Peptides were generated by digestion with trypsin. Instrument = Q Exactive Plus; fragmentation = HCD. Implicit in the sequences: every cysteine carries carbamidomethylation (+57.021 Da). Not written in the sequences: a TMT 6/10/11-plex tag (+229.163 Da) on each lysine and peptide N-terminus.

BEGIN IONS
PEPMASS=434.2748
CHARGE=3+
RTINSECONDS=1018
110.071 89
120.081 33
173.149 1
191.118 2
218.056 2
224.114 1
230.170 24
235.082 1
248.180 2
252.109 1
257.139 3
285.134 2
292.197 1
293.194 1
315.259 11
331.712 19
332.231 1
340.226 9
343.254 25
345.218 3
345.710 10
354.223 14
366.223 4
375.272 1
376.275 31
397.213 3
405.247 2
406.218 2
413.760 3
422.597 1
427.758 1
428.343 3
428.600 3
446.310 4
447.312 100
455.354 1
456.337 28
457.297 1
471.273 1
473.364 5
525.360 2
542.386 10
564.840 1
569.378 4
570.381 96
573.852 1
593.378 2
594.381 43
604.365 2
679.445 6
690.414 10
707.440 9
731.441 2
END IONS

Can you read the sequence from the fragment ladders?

In neutral form, the 3+ precursor at m/z 434.2748 has a mass of 1299.803 Da.

The y series goes from the C-terminus, and its starting value is water plus a proton (19.018):
y1 376.275: +357.257 = K(+229.16)
y2 447.312: +71.037 = A
y3 594.381: +147.069 = F
y4 731.441: +137.060 = H
Subtract the last y ion from the whole peptide (MH+): 569.37 = a gap, not read here

Beginning at a proton (1.007), read the b ions from the N-terminus:
b1 343.254: +342.247 = L/I with the terminal +229.16
b2 456.337: +113.083 = L/I
b3 570.381: +114.044 = N
b4 707.440: +137.059 = H
End of the b ladder to MH+ - H2O: 575.36 = a gap, not read here

With a calculated mass of 1299.807 Da, IINHFAK is the matched peptide. The mass differences alone cannot distinguish L from I.

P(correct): 99%
Annotated peaks: 110.071 is imm(H), 120.081 is imm(F), 224.114 is internal NH-CO, 230.170 is whole tag, 252.109 is internal NH, 257.139 is internal HF-CO, 285.134 is internal HF, 315.259 is a1, 343.254 is b1, 345.218 is b4-H2O++, 345.710 is b4-NH3++, 354.223 is b4++, 366.223 is y4++, 376.275 is y1, 427.758 is b5++, 428.343 is a2, 428.600 is prec-NH3+++, 447.312 is y2, 456.337 is b2, 471.273 is y6-NH3++, 542.386 is a3, 570.381 is b3, 594.381 is y3, 679.445 is a4, 690.414 is b4-NH3, 707.440 is b4, 731.441 is y4